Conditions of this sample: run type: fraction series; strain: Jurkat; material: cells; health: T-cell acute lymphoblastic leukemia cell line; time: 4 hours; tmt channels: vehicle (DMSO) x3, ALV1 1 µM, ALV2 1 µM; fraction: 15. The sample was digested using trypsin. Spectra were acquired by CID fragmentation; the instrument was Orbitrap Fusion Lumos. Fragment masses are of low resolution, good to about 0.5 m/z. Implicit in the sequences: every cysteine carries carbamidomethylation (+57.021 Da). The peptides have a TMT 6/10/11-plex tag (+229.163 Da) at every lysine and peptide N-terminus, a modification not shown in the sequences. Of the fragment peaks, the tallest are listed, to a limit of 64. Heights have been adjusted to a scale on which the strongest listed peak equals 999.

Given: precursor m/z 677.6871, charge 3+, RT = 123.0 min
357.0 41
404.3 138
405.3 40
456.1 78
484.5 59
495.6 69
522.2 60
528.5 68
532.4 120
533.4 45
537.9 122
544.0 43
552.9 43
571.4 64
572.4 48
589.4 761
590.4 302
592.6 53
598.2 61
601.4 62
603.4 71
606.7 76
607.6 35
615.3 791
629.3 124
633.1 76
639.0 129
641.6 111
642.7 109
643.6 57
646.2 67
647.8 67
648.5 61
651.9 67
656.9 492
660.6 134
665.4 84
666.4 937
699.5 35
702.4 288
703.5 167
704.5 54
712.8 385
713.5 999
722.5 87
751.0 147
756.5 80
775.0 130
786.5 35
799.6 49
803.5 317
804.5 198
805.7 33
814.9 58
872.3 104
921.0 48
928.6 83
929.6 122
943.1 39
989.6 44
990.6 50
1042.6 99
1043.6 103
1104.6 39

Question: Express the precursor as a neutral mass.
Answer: 2030.039 Da. Working: subtract the proton mass 1.00728 from the m/z, then multiply by 3.

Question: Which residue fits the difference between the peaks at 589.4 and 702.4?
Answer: The gap equals 113.0 and corresponds to leucine or isoleucine (L/I), which has a residue mass of 113.1.

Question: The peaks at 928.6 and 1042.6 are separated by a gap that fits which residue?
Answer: They sit 114.0 apart, and that matches asparagine (N) (residue mass 114.0).

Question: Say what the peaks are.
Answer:
404.3  y(3)
405.3  y(3) isotope
495.6  y(8)(2+)
528.5  b(3)
532.4  y(4)
533.4  y(4) isotope
571.4  y(5)-H2O
589.4  y(5)
590.4  y(5) isotope
615.3  b(9)(2+)
641.6  b(4)
660.6  y(11)(2+)
665.4  b(10)(2+)
702.4  y(6)
703.5  y(6) isotope
786.5  y(7)-NH3
799.6  b(6)
803.5  y(7)
804.5  y(7) isotope
928.6  b(7)
989.6  y(8)
1042.6  b(8)

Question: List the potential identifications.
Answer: QGLLASENWTLGQNDR
Probability correct: 0.99

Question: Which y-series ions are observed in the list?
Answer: y3, y4, y5, y6, y7, y8 and y11.

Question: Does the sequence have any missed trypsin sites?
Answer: The peptide contains none.